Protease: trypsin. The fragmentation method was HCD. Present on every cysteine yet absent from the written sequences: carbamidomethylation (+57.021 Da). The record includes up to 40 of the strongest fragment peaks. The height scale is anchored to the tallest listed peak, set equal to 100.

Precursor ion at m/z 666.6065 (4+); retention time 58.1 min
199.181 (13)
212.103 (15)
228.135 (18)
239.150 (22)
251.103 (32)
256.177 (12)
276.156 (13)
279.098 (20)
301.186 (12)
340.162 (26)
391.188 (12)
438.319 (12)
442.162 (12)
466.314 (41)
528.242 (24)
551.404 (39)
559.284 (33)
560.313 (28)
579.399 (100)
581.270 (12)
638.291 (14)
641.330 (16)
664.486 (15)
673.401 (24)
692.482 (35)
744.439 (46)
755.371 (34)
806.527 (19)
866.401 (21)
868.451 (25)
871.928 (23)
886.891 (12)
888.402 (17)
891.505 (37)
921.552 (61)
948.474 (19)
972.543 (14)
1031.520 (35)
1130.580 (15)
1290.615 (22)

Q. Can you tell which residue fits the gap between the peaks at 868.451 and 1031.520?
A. The spacing comes out at 163.069. That corresponds to tyrosine (Y), residue mass 163.063.

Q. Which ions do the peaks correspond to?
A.
- 276.156: y2 +EK
- 528.242: y4 +HD
- 641.330: y5 +L
- 755.371: y6 +N
- 868.451: y7 +I
- 1031.520: y8 +Y
- 1130.580: y9 +V
- 1290.615: y10 +C
- 871.928: y14++
- 256.177: b2 +VR
- 466.314: b4 +PI
- 579.399: b5 +I
- 692.482: b6 +I
- 806.527: b7 +N
- 921.552: b8 +D
- 239.150: b2-NH3
- 438.319: a4
- 551.404: a5
- 664.486: a6
- 212.103: int. PN
- 228.135: int. IN
- 340.162: int. PNQ

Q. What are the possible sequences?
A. VRPIIINDPNQLCVYINLHDEK - 0.99

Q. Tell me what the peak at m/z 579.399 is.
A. The ion observed at m/z 579.399 is b5. It represents the first 5 residues (VRPII), charge 1+.